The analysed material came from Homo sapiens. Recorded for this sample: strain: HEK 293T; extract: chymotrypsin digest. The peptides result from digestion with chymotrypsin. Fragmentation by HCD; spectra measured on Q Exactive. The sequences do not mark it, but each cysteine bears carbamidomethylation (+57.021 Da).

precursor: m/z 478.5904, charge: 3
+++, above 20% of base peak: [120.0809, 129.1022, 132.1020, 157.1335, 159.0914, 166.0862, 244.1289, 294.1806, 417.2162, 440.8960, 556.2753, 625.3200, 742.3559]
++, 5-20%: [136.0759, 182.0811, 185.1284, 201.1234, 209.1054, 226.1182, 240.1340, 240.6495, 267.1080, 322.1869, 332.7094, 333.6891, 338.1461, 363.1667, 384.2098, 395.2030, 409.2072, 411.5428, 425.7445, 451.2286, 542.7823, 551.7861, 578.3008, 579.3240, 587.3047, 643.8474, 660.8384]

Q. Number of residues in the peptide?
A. 11 residues.

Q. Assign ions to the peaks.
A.
m/z 166.0862: y1 +F
m/z 294.1806: y2 +K
m/z 409.2072: y3 +D
m/z 556.2753: y4 +F
m/z 742.3559: y5 +W
m/z 625.3200: y9++
m/z 417.2162: y9+++
m/z 660.8384: y10++ +A
m/z 440.8960: y10+++
m/z 185.1284: b2 +LA
m/z 322.1869: b3 +H
m/z 451.2286: b4 +E
m/z 226.1182: b4++
m/z 579.3240: b5 +K
m/z 363.1667: y5-NH3++
m/z 157.1335: a2
m/z 244.1289: internal DK
m/z 267.1080: internal HE
m/z 338.1461: internal AHE
m/z 395.2030: internal HEK
m/z 120.0809: imm(F)
m/z 159.0914: imm(W)

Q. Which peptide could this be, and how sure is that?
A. LAHEKIWFDKF [99%]